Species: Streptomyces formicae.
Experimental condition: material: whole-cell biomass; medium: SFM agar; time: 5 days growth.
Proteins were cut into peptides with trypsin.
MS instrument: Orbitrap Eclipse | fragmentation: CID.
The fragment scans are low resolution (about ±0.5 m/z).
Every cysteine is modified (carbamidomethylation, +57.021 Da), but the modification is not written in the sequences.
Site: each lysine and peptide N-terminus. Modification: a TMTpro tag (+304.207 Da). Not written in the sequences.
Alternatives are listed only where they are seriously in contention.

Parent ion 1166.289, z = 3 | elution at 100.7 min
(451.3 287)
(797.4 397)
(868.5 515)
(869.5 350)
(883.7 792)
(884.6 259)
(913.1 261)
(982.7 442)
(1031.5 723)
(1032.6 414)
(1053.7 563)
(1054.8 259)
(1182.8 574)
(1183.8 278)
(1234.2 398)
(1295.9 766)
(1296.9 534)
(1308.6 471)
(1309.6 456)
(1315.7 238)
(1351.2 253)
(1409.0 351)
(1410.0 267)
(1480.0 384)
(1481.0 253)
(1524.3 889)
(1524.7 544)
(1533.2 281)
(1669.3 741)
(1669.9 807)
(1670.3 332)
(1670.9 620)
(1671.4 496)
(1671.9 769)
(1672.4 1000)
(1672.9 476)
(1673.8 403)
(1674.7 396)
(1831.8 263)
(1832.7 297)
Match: EAYEAYGGYSYDSAWAIIEAVKK
Assignment confidence: confident
Other contenders: -
Share of listed intensity explained: 55%
Species: Streptomyces formicae
Observed mass: 3495.845 Da
Fragment matches: 451.3 y1, 797.4 b4, 868.5 b5, 869.5 b5 13C, 883.7 y2, 884.6 y2 13C, 982.7 y3, 1031.5 b6, 1032.6 b6 13C, 1053.7 y4, 1054.8 y4 13C, 1182.8 y5, 1183.8 y5 13C, 1234.2 y17²⁺, 1295.9 y6, 1296.9 y6 13C, 1308.6 b9, 1309.6 b9 13C, 1409.0 y7, 1410.0 y7 13C, 1480.0 y8, 1481.0 y8 13C, 1831.8 b14, 1832.7 b14 13C